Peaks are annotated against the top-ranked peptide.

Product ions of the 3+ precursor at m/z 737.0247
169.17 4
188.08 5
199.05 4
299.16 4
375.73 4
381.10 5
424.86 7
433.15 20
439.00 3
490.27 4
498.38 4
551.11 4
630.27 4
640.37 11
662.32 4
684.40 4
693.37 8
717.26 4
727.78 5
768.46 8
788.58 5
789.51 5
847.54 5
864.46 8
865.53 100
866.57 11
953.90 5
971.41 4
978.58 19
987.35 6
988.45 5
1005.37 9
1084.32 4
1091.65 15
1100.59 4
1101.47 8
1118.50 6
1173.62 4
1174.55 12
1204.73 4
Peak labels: 865.53 is y7, 433.15 is y7²⁺, 978.58 is y8, 1091.65 is y9, 866.57 is y7+i, 640.37 is y5, 1005.37 is b9, 768.46 is y6, 1101.47 is b10-NH3, 987.35 is b9-H2O, 1118.50 is b10, 188.08 is a2, 299.16 is y2, 717.26 is b7, 199.05 is b2-NH3, 1204.73 is y10, 630.27 is b6
Likeliest peptide: NTNDANSC(cam)QIIIPQNQVNR(+10)
Conf.: near certain
Formula: C82[13C]6H147N27[15N]4O33S | Explained intensity: 67% | Neutral mass: 2208.052 Da

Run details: Biological source: Homo sapiens. Sample details: strain: HEK293 Flp-In T-REx; material: whole cell lysate; medium: SILAC DMEM high glucose with 10% dialyzed FBS; time: 72 h after siRNA transfection; silac mix: TRABD siRNA versus non-targeting siRNA. Cleaved with trypsin. Peptides were fragmented with HCD and the spectra were recorded on Orbitrap Ascend. The fragment scans are low resolution (about ±0.5 m/z).